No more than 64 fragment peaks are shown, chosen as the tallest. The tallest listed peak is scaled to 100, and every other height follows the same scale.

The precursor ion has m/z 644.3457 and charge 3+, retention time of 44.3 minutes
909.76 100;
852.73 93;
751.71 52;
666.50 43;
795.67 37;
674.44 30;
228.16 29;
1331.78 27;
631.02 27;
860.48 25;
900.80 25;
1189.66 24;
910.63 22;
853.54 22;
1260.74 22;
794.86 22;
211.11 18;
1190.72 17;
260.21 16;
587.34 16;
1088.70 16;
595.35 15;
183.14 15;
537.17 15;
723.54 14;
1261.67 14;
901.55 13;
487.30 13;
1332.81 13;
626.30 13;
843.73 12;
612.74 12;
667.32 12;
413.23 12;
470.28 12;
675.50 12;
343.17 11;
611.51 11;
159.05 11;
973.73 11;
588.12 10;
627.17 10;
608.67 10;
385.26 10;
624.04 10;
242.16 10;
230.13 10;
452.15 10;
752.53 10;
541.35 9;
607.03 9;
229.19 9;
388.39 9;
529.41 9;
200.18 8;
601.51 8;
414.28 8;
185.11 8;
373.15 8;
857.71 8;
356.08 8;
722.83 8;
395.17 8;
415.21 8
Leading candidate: INDSGLAATDLWSAQKIK
Confidence: 99%
Calculated monoisotopic mass: 1930.0160 Da
Mass error: -0.4 ppm
Share of listed intensity explained: 64%
Bond coverage: 15 of 17
From protein: Major tropism determinant N-terminal domain-containing protein (Ccel_1095, B8HZV4)
Location: 151-168
Taxon: Ruminiclostridium cellulolyticum
Neutral mass: 1930.015 Da
Residues the ladder does not order: A14-Q15, I17-K18
Peaks accounted for: y17++ at 909.76 | y16++ at 852.73 | y14++ at 751.71 | y12++ at 666.50 | y6 at 674.44 | b2 at 228.16 | y12 at 1331.78 | y11++ at 631.02 | y7 at 860.48 | y10 at 1189.66 | y11 at 1260.74 | y15++ at 794.86 | b2-NH3 at 211.11 | y10 iso1 at 1190.72 | y2 at 260.21 | y5 at 587.34 | y9 at 1088.70 | y10++ at 595.35 | y11 iso1 at 1261.67 | b5 or y8++ at 487.30 | y12 iso1 at 1332.81 | b4-NH3 or b9-H2O++ at 413.23 | y6 iso1 at 675.50 | b3 at 343.17 | imm W at 159.05 | y8 at 973.73 | y2-H2O at 242.16 | y3 at 388.39 | a2 at 200.18 | y13++ at 722.83

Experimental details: The sample: organism: Ruminiclostridium cellulolyticum + Desulfovibrio vulgaris + Methanospirillum hungatei + Methanosaeta concilii; strain: H10 + Hildenborough + JF-1 + GP6; material: cells (quad-culture cell pellet); medium: modified VM medium with 10 g/L cellulose. The digest was prepared with trypsin. Instrument: LTQ Orbitrap Elite; fragmentation: HCD. Low-resolution MS/MS; allow 0.5 m/z on fragment masses.